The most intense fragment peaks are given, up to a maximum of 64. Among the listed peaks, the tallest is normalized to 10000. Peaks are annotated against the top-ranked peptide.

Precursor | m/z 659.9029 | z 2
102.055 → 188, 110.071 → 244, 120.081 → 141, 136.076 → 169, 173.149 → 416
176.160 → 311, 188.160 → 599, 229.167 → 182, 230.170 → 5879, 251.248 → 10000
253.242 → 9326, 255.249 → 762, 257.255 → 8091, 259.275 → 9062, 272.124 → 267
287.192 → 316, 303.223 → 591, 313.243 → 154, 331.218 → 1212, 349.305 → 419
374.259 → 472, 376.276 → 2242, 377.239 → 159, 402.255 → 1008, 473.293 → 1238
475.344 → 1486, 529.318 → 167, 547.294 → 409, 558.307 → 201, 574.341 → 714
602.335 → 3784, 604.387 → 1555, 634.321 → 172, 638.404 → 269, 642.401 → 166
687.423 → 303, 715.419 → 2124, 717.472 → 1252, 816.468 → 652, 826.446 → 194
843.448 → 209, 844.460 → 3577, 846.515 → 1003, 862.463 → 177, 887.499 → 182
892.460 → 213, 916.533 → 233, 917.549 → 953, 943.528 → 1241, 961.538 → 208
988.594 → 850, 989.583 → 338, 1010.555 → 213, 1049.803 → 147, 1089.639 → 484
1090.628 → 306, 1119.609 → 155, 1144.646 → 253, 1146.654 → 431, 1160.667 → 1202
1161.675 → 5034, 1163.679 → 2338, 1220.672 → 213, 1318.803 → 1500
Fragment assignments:
376.276	y1 +K[+229.1629]
475.344	y2 +V
604.387	y3 +E
717.472	y4 +I
846.515	y5 +E
917.549	y6 +A
988.594	y7 +A
331.218	b1 +[+229.1629]-T
402.255	b2 +A
473.293	b3 +A
602.335	b4 +E
715.419	b5 +I
844.460	b6 +E
943.528	b7 +V
826.446	b6-18
303.223	a1
374.259	a2
574.341	a4
687.423	a5
816.468	a6
1318.803	prec
272.124	int. AAE
102.055	imm E
230.170	cleaved tag
Likeliest peptide: [+229.1629]-TAAEIEVK[+229.1629], probability 0.99
Mods: a TMT 6/10/11-plex tag on the N-terminus and a TMT 6/10/11-plex tag on K8
Bond coverage: 7 of 7
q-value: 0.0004
Precursor neutral mass: 1317.791 Da

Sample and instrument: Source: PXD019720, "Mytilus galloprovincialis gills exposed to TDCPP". The biological material was derived from Mytilus galloprovincialis. Conditions of this sample: run type: fraction series; material: gills; mixed conditions: control, solvent control (acetone) and TDCPP 10 µg/L at 7 and 28 days; extract: high pH reversed-phase peptide fraction; fraction: fraction 3. The protein sample was treated with trypsin for digestion. For these measurements the instrument was LTQ Orbitrap Elite.